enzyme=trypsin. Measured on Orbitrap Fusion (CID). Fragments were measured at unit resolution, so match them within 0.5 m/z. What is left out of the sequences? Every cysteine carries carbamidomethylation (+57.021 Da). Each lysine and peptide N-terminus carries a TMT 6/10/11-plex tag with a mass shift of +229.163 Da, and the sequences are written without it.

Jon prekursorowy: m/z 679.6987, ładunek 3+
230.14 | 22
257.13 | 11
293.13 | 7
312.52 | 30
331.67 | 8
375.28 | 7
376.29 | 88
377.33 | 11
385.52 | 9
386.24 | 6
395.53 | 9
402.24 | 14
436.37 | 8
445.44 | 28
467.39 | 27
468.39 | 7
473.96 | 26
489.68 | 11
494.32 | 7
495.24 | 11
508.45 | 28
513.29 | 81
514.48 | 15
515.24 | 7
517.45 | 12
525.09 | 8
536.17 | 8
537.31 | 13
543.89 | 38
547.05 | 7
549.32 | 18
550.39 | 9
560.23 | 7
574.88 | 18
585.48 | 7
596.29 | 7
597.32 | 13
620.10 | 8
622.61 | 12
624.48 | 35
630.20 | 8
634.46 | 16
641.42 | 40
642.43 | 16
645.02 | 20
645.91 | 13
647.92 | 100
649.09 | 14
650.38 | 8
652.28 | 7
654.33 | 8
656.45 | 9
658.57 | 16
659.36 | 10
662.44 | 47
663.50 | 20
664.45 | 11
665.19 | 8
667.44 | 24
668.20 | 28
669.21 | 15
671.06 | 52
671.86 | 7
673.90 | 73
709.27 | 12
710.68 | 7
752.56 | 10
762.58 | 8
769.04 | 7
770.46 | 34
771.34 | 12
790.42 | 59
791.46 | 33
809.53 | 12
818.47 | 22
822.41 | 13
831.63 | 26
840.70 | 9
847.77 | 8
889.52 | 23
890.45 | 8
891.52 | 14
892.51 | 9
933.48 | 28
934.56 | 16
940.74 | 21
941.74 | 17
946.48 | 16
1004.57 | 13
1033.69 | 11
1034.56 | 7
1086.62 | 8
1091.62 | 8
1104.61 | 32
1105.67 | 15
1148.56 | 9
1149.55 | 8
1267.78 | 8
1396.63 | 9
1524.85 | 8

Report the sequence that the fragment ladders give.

Precursor at m/z 679.6987 and 3+, hence neutral mass 2036.074 Da.

y ladder as read from the C-terminus, with water plus a proton (19.018) as the base:
y1 376.29: +357.27 = K(+229.16)
y2 513.29: +137.00 = H
y3 641.42: +128.13 = Q
y4 770.46: +129.04 = E
y5 933.48: +163.02 = Y
y6 1004.57: +71.09 = A
y7 1091.62: +87.05 = S
y8 1148.56: +56.94 = G
Delta mass, final y ion to intact peptide (MH+): 888.52 = an open gap

The b series is read from the N-terminus and starts from a proton (1.007):
b2 402.24: +401.23 = perhaps A + T, or D + G, after taking off the terminal +229.16 (order unknown)
b3 549.32: +147.08 = F
b4 662.44: +113.12 = L/I
b5 790.42: +127.98 = Q
b6 889.52: +99.10 = V
b7 946.48: +56.96 = G
b8 1033.69: +87.21 = S
b9 1104.61: +70.92 = A
b10 1267.78: +163.17 = Y
b11 1396.63: +128.85 = E
b12 1524.85: +128.22 = Q
Gap between the last b ion and the whole peptide (MH+, less water): 494.22 = perhaps H + K(+229.16) (order unknown)

These steps get as far as [gap 401.23]FLQVGSAYEQHK, leaving the gaps open. L is written for L/I.

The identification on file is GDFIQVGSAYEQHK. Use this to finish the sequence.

401.23 Da is (+229.16)-GD, whose residues add up to 401.211.
The peptide's calculated mass is 2036.073 Da.

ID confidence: very strong, 99%
Fragment annotation: y1 376.29, y1 M+1 377.33, b2 402.24, y5(2+) 467.39, b7(2+) 473.96, b8-H2O(2+) 508.45, y2 513.29, y2 M+1 514.48, b8(2+) 517.45, b9-H2O(2+) 543.89, b3 549.32, y8(2+) 574.88, y9(2+) 624.48, b10(2+) 634.46, y3 641.42, y3 M+1 642.43, b4 662.44, b4 M+1 663.50, prec-H2O(3+) 673.90, y4 770.46, y4 M+1 771.34, b5 790.42, b5 M+1 791.46, y12(2+) 818.47, b13-H2O(2+) 822.41, b13(2+) 831.63, b6 889.52, b6 M+1 890.45, y5 933.48, y5 M+1 934.56, b7 946.48, y6 1004.57, b8 1033.69, b8 M+1 1034.56, b9-H2O 1086.62, y7 1091.62, b9 1104.61, b9 M+1 1105.67, y8 1148.56, y8 M+1 1149.55, b10 1267.78, b11 1396.63, b12 1524.85